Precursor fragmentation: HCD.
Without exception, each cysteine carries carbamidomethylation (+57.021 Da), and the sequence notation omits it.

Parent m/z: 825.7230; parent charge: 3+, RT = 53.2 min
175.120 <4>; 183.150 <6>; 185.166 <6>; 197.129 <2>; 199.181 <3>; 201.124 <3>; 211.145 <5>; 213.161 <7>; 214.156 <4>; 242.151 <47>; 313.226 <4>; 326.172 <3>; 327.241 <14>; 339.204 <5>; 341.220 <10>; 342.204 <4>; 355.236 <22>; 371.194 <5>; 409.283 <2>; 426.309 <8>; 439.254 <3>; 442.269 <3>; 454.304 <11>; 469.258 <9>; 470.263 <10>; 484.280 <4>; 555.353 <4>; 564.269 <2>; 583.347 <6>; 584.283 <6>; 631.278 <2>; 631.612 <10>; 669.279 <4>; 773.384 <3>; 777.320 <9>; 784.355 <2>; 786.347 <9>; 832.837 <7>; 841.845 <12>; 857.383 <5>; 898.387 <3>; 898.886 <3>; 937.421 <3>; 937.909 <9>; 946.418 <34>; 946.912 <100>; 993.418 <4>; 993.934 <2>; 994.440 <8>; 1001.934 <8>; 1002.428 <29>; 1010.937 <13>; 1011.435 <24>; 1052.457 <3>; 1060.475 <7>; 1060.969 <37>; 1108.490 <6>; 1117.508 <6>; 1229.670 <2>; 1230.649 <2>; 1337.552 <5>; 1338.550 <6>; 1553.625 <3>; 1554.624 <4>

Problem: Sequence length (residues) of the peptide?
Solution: It contains 23 residues.

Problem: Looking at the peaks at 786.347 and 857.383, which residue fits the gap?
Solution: Difference 71.036, in line with alanine (A) (residue mass 71.037).

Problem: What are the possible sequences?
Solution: AGIIVEPIQ(deam)SEGGDNHASDDFFR
Posterior probability: 0.99

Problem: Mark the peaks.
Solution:
- 175.120: y1
- 183.150: internal PI-CO
- 185.166: internal IV-CO
- 211.145: internal PI
- 213.161: internal IV
- 214.156: a3
- 242.151: b3
- 326.172: internal VEP
- 327.241: a4
- 342.204: internal IVE
- 355.236: b4
- 426.309: a5
- 439.254: internal IVEP
- 454.304: b5
- 469.258: y3
- 555.353: a6
- 583.347: b6
- 584.283: y4
- 669.279: y12++
- 777.320: y14++
- 786.347: y6
- 832.837: y15-H2O++
- 841.845: y15++
- 857.383: y7
- 898.387: y16++
- 898.886: y16++ M+1
- 946.912: y17++
- 994.440: y8
- 1002.428: y18-H2O++
- 1011.435: y18++
- 1052.457: y19-NH3++
- 1060.969: y19++
- 1108.490: y9
- 1117.508: y20++
- 1337.552: y12
- 1338.550: y12 M+1
- 1553.625: y14
- 1554.624: y14 M+1

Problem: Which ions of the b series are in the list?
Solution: b3, b4, b5 and b6.

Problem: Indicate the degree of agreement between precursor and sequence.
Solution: The error is +4.9 ppm, given a calculated m/z of 825.7189.

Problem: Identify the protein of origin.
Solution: 4-aminobutyrate aminotransferase, mitochondrial (ABAT, P80404), residues 288 to 310.

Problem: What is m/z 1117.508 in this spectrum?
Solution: The peak at m/z 1117.508 is the ion y20++, which here means the last 20 residues (IVEPIQSEGGDNHASDDFFR), charge 2+.